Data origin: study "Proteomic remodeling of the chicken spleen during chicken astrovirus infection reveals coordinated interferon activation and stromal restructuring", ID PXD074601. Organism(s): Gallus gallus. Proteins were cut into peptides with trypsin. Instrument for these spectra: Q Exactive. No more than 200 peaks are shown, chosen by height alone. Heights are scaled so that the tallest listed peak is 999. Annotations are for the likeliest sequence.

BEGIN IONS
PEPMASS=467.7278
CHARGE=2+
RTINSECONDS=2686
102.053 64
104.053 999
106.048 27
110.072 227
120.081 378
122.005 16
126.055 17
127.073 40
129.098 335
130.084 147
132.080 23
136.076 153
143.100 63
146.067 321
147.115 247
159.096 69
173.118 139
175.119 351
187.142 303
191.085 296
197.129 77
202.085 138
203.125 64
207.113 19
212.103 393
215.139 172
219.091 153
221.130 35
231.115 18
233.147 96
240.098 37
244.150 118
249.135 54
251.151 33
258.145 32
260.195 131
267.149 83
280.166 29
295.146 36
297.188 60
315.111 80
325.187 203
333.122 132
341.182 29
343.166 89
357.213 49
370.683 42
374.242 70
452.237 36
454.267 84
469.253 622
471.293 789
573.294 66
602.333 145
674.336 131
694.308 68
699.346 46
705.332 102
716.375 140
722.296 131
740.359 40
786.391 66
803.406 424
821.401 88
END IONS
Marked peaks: 147.115 [y1+] | 260.195 [y2+] | 374.242 [y3+] | 471.293 [y4+] | 602.333 [y5+] | 716.375 [y6+] | 803.406 [y7+] | 333.122 [b3+] | 130.084 [y1-NH3+] | 357.213 [y3-NH3+] | 454.267 [y4-NH3+] | 699.346 [y6-NH3+] | 315.111 [b3-H2O+] | 191.085 [a2+] | 212.103 [int. PN] | 325.187 [int. PNI] | 104.053 [M immonium]
Rank 1: MSNMPNIK - 99%
PTMs: none | Formula: C38H67N11O12S2 | Theoretical neutral mass: 933.4412 Da | Precursor error: -0.2 ppm | Explained intensity: 45% | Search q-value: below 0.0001 | Neutral mass: 933.441 Da | Order taken from the database: none